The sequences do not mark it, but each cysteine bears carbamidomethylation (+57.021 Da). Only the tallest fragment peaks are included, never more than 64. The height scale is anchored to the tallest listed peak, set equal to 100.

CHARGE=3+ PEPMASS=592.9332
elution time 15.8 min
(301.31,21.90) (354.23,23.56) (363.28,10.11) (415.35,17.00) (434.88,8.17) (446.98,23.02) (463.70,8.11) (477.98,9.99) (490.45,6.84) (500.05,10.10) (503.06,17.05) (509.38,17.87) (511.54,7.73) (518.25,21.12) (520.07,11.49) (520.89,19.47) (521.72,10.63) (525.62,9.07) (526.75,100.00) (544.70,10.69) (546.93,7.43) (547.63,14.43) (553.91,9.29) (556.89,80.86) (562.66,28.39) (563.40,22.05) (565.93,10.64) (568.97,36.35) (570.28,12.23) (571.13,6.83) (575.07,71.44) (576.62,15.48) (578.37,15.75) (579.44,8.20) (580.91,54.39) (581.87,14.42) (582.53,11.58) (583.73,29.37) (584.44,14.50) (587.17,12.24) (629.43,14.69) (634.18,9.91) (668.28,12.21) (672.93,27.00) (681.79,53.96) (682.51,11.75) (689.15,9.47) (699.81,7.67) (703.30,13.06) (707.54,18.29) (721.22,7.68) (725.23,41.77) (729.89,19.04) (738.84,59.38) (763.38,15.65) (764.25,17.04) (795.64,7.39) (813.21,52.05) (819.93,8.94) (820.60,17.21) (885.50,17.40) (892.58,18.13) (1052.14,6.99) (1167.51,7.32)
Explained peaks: 415.35 (y3) | 795.64 (y7) | 892.58 (y8) | 446.98 (y8++) | 526.75 (y9++) | 1167.51 (y10) | 738.84 (y13++) | 820.60 (y14++) | 301.31 (b2) | 509.38 (b4) | 363.28 (b6++) | 885.50 (b7) | 681.79 (b12++) | 763.38 (b13++) | 813.21 (b14++) | 511.54 (b9-H2O++) | 672.93 (b12-H2O++) | 584.44 (y10++ or y5-NH3) | 587.17 (parent-H2O+++)
Shortlist:
1) HYAHTDCPGHADYVK[+6.0201] [very strong]
Elemental formula: C71[13C]6H107N23O24S; Mass error: -0.2 ppm; Matched intensity: 38%; Source protein: Elongation factor Tu, mitochondrial (Tufm, Q8BFR5); Order not fixed by the main ion series: A3-H4, G9-D12

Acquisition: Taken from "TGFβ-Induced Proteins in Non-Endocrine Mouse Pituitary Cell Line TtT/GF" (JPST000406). The sample analysed here came from Mus musculus. Experimental condition: strain: TtT/GF; material: cultured cells; silac mix: vehicle (light) and SB431542 TGFβ receptor I inhibitor (heavy); fraction: fraction 24. Cleavage enzyme: trypsin. Spectrometer: LTQ Orbitrap. Fragment masses are of low resolution, good to about 0.5 m/z.